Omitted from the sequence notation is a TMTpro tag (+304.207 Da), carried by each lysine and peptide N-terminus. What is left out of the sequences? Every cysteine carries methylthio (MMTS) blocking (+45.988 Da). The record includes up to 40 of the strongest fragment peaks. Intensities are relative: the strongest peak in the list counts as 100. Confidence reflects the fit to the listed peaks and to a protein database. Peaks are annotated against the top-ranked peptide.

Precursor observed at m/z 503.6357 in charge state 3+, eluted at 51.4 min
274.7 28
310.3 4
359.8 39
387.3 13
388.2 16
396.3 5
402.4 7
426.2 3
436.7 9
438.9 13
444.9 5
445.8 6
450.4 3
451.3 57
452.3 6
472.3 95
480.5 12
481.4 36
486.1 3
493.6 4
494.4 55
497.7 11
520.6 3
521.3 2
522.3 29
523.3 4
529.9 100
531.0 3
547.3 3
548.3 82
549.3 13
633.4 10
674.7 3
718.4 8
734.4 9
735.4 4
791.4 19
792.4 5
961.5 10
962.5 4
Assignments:
m/z 451.3: y1
m/z 548.3: y2
m/z 274.7: y2²⁺
m/z 310.3: y3²⁺
m/z 402.4: y5²⁺
m/z 445.8: b6²⁺
m/z 961.5: b7
m/z 481.4: b7²⁺
m/z 529.9: b8²⁺
m/z 436.7: b6-H2O²⁺
m/z 472.3: b7-H2O²⁺
m/z 497.7: precursor-H2O³⁺
m/z 452.3: y1 13C
m/z 549.3: y2 13C
m/z 962.5: b7 13C
First choice: TENGALAPK, probability 0.75
Precursor neutral mass: 1507.885 Da

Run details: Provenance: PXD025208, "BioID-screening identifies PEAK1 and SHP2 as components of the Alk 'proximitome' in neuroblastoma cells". Origin (species): Homo sapiens. The sample: strain: neuroblastoma cell line expressing inducible ALK-BirA*; material: cells; extract: streptavidin pull-down of biotinylated proteins. Proteolytic enzyme: trypsin. Tandem mass spectra were obtained on Orbitrap Fusion Lumos by means of CID fragmentation. Low-resolution MS/MS; allow 0.5 m/z on fragment masses.